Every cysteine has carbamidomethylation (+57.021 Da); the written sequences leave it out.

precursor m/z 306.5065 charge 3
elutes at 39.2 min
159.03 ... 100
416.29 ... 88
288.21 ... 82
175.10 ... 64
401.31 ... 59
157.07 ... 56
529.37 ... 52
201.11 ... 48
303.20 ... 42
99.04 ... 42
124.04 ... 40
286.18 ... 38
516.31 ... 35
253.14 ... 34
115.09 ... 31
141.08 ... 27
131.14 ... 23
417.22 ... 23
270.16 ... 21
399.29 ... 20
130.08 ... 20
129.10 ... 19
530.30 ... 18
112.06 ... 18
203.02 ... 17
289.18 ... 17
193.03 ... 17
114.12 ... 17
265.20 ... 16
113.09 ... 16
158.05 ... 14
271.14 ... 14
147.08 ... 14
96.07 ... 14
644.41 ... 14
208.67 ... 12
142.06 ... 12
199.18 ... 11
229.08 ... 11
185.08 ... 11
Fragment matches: y1 +R = 175.10, y2 +L = 288.21, y3 +L = 401.31, y3²⁺ = 201.11, y4 +K = 529.37, y4²⁺ = 265.20, y5 +D = 644.41, y1-H2O = 157.07, y2-H2O = 270.16, a2 = 159.03, y4 isotope = 530.30
First choice: EGSDKLLR, good
Modified residues: none
Molecular formula: C38H68N12O14
Calculated monoisotopic mass: 916.4978 Da
Error: -0.1 ppm
Intensity explained: 43%
Bonds covered: 5 of 7
Neutral mass: 916.498 Da

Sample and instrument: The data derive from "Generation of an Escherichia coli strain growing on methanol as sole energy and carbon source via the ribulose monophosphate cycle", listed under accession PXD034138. The sample originates from Escherichia coli. Experimental condition: material: cells. The protein sample was treated with trypsin for digestion. MS/MS acquired on Orbitrap Fusion Lumos. Low-resolution MS/MS; allow 0.5 m/z on fragment masses.